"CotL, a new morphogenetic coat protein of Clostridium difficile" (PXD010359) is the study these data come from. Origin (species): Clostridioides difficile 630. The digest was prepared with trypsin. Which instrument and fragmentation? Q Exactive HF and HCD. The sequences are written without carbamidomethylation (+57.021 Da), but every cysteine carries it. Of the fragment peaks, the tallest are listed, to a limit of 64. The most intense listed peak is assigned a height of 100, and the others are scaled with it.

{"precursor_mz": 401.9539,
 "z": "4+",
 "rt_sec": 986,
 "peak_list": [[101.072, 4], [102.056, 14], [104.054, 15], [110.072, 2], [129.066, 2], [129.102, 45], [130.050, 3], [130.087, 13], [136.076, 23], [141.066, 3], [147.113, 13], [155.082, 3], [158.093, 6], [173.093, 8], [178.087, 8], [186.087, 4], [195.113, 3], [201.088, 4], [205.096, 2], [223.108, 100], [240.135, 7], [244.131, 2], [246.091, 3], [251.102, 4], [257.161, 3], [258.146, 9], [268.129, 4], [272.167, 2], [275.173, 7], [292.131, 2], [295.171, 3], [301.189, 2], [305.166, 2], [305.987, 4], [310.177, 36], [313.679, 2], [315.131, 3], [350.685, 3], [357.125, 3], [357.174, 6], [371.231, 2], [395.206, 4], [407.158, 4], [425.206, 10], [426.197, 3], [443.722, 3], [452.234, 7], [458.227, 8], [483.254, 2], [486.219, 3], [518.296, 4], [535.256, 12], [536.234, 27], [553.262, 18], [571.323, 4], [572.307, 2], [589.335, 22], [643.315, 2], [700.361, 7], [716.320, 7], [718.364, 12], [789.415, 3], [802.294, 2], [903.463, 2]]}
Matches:
1. IKEAEMNAEADKQK (0.99)
Mods: none
Formula: C66H113N19O25S
Intensity explained: 39%
Bond coverage: 8 of 13
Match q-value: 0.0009
Protein match: Chaperone protein DnaK (dnaK, Q182E8)
Position in protein: 488-501
Peak identities:
| m/z | ion |
|---|---|
| 101.07 | Imm-Q |
| 102.06 | Imm-E |
| 104.05 | Imm-M |
| 129.10 | y1-H2O+ |
| 130.09 | y1-NH3+ |
| 147.11 | y1+ |
| 240.14 | y6+++ |
| 257.16 | y2-H2O+ |
| 258.15 | y2-NH3+ |
| 275.17 | y2+ |
| 295.17 | y5++ |
| 315.13 | int. NAE |
| 350.69 | y6-H2O++ |
| 371.23 | b3+ |
| 395.21 | y7++ |
| 443.72 | y8-NH3++ |
| 452.23 | y8++ |
| 458.23 | int. KEAE |
| 518.30 | y4+ |
| 535.26 | b10-H2O++ |
| 571.32 | y5-H2O+ |
| 572.31 | y5-NH3+ |
| 589.34 | y5+ |
| 700.36 | y6-H2O+ |
| 789.42 | y7+ |
| 903.46 | y8+ |